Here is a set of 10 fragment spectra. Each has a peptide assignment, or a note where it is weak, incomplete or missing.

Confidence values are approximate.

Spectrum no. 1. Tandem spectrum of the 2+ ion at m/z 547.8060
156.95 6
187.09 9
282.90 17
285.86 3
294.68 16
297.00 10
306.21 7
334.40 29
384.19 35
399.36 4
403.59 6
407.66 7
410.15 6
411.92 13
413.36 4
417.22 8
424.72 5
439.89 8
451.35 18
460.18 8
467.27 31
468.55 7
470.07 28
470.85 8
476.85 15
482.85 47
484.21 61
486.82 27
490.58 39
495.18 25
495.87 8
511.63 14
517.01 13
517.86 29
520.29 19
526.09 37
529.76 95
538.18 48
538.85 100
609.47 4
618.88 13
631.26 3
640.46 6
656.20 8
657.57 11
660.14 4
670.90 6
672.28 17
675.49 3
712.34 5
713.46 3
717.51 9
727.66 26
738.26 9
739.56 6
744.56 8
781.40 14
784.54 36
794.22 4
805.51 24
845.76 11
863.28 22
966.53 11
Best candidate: unassigned

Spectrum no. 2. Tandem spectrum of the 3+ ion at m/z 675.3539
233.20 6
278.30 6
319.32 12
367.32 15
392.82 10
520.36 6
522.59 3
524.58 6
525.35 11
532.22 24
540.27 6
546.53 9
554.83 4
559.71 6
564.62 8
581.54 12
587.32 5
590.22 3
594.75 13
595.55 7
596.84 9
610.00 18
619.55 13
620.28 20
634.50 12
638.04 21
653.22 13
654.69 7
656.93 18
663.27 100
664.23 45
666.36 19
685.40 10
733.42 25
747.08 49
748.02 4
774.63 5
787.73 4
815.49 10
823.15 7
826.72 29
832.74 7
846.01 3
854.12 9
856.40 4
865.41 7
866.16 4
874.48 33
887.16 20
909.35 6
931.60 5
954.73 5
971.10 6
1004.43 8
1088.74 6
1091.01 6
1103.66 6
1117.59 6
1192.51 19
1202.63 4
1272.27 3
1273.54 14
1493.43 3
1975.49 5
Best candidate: FETVTPYAIGIVNSPM[+15.9949]LR
Conf.: good, 90%
Close rivals: none in contention
Ion assignments:
mz,ion
532.22,y4
619.55,y5
733.42,y6
367.32,y6++
774.63,y14++
874.48,y16++
909.35,b8
540.27,b10++
1192.51,b11
596.84,b11++
747.08,b14++
666.36,y12-H2O++
865.41,y16-H2O++
1004.43,b9-H2O
1273.54,b12-H2O

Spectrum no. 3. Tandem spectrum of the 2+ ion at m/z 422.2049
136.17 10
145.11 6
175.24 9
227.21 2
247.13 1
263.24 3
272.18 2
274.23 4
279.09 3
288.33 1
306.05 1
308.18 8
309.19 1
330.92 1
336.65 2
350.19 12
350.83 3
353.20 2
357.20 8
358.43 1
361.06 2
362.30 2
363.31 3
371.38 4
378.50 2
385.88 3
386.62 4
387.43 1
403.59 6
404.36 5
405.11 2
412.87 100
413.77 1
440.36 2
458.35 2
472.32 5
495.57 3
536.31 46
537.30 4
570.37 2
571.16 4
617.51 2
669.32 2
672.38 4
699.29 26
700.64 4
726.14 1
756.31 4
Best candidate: SGYDFVR
Conf.: fair, 75%
Close rivals: anything else - speculative, 25%
Ion assignments:
mz,ion
175.24,y1
274.23,y2
536.31,y4
699.29,y5
350.19,y5++
756.31,y6
145.11,b2
308.18,b3
669.32,b6
412.87,precursor-H2O++
136.17,immonium Y
537.30,y4 M+1

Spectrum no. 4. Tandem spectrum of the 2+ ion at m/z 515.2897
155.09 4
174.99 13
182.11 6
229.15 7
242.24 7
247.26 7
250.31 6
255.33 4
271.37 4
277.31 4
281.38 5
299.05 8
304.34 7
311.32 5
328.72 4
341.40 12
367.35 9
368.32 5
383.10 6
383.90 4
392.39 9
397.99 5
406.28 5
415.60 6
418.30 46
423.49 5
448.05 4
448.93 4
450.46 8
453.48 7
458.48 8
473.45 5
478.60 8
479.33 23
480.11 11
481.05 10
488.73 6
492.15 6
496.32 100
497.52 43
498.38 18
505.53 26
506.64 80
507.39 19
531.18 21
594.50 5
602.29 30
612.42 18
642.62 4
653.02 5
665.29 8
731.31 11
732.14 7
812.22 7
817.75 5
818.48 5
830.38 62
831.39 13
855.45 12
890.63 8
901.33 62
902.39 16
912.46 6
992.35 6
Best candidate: KAVEALGADR
Conf.: firm, 98%
Close rivals: none in contention
Ion assignments:
mz,ion
174.99,y1
418.30,y4
531.18,y5
602.29,y6
731.31,y7
830.38,y8
901.33,y9
299.05,b3
612.42,b6
855.45,b9
182.11,b2-H2O
506.64,precursor-H2O++
732.14,y7 M+1
831.39,y8 M+1
902.39,y9 M+1

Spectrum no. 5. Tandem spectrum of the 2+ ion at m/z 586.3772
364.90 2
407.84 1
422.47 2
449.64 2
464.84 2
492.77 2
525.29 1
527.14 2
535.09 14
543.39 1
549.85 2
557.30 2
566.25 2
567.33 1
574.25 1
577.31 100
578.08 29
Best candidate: no peptide assigned

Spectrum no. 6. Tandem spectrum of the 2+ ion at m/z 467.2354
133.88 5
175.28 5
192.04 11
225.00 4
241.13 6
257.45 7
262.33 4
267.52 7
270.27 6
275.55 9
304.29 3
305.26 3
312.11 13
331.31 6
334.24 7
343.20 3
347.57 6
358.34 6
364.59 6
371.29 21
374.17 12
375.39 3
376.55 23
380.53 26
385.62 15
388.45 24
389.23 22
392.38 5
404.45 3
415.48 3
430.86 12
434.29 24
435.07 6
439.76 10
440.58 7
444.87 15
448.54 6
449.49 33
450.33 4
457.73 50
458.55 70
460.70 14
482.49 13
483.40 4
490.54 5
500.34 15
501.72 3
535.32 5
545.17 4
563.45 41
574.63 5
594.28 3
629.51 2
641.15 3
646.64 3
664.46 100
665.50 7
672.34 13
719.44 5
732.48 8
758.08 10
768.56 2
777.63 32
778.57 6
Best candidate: LGVTEDGSR
Conf.: fair, 65%
Close rivals: anything else - speculative, 35%
Ion assignments:
mz,ion
175.28,y1
262.33,y2
434.29,y4
563.45,y5
664.46,y6
270.27,b3
371.29,b4
500.34,b5
672.34,b7
458.55,precursor-H2O++
665.50,y6 M+1

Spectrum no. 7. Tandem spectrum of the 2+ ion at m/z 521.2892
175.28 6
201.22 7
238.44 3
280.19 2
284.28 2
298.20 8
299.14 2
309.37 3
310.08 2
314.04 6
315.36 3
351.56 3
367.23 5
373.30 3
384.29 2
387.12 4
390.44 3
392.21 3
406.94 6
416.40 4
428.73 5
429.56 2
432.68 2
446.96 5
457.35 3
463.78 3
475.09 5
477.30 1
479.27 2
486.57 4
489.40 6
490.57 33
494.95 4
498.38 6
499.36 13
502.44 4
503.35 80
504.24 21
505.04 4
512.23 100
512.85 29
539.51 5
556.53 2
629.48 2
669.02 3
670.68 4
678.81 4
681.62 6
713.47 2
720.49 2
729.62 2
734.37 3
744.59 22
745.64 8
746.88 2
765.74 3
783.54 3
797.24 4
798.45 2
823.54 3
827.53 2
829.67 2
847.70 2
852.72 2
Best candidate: no reliable match

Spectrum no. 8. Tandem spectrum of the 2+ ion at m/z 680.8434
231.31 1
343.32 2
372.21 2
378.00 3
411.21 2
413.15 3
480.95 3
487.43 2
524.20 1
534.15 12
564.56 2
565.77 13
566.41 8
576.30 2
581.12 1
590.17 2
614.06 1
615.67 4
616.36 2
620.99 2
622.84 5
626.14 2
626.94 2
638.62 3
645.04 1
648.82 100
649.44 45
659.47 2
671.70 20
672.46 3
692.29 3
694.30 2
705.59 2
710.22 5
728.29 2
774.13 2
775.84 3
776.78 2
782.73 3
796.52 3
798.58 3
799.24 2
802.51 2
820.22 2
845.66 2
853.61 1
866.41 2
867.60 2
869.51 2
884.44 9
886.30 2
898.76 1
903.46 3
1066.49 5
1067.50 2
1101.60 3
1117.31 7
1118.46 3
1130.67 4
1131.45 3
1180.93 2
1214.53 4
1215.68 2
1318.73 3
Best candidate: no confident match

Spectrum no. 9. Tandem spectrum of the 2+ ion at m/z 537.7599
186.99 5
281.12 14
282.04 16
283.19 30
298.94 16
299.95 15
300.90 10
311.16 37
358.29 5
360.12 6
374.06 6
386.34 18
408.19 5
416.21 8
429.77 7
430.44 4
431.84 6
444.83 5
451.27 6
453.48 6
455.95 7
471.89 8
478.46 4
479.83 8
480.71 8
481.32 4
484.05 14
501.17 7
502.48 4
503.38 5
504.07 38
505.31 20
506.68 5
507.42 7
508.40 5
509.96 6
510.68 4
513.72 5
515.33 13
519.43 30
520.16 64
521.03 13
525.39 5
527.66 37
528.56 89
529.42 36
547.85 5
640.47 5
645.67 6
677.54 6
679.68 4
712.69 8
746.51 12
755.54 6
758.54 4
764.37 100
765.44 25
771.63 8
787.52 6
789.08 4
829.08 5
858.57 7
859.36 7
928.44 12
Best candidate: YFSETSNVK
Conf.: good, 85%
Close rivals: anything else - speculative, 15%
Ion assignments:
mz,ion
360.12,y3
764.37,y7
311.16,b2
928.44,b8
746.51,y7-H2O
283.19,a2
528.56,precursor-H2O++
765.44,y7 M+1

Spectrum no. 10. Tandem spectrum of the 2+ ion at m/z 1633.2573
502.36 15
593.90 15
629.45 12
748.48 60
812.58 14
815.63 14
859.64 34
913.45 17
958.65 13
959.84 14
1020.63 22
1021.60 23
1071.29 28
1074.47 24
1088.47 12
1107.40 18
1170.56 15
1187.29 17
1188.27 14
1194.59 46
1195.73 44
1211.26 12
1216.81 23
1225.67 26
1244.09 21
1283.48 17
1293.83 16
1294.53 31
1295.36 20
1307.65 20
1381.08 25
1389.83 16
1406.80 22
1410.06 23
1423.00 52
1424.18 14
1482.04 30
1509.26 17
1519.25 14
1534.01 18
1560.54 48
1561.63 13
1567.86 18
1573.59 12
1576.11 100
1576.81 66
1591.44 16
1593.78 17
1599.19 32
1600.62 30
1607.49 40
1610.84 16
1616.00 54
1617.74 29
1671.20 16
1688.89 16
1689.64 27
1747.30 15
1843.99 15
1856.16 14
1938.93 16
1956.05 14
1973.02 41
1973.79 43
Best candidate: no confident match

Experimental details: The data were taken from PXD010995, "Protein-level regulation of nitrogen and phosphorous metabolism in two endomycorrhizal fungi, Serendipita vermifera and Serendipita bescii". The sample was obtained from Serendipita vermifera MAFF 305830. Digestion was done with trypsin. Fragment m/z values are accurate only to about 0.5.